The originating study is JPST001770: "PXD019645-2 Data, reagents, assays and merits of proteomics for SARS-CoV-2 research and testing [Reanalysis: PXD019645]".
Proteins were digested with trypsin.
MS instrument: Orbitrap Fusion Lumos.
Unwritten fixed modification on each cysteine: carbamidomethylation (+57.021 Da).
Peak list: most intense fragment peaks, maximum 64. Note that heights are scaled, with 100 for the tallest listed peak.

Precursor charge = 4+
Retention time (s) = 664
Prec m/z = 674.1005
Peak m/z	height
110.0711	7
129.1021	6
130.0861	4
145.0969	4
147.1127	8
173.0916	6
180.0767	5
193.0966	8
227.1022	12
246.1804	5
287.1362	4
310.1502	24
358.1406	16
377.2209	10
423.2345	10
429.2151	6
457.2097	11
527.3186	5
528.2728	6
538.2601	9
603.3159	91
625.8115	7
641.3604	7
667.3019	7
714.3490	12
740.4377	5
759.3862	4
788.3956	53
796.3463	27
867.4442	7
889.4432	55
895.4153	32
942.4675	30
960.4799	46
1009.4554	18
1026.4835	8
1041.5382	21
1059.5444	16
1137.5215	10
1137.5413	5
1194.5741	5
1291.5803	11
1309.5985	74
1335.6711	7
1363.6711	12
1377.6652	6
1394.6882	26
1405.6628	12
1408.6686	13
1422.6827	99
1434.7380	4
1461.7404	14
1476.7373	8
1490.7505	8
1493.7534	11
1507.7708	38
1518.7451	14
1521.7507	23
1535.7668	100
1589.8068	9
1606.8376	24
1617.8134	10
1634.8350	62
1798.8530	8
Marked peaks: 147.1127: y1, 246.1804: y2, 377.2209: y3, 603.3159: y5, 788.3956: y7, 889.4432: y8, 960.4799: y9, 1059.5444: y10, 173.0916: b2, 310.1502: b3, 423.2345: b4, 538.2601: b5, 667.3019: b6, 796.3463: b7, 895.4153: b8, 1009.4554: b9, 1137.5413: b10, 1194.5741: b11, 1309.5985: b12, 1422.6827: b13, 1535.7668: b14, 1634.8350: b15, 129.1021: y1-H2O, 130.0861: y1-NH3, 714.3490: y6-NH3, 942.4675: y9-H2O, 1041.5382: y10-H2O, 1291.5803: b12-H2O, 1405.6628: b13-NH3, 1518.7451: b14-NH3, 759.3862: b14-H2O++, 1617.8134: b15-NH3, 145.0969: a2, 1394.6882: a13, 1507.7708: a14, 1606.8376: a15, 227.1022: internal PE, 287.1362: internal TGQ, 358.1406: internal PEM, 457.2097: internal PEMV, 110.0711: Imm-H
Best hit: TAHLDEEVNKGDILVVATGQPEMVK
Est. probability: 99%
Modified residues: none
Formula: C116H193N31O40S
Theoretical neutral mass: 2692.3742 Da
Error: -0.5 ppm
Backbone bonds with an ion: 21 of 24
Observed mass: 2692.373 Da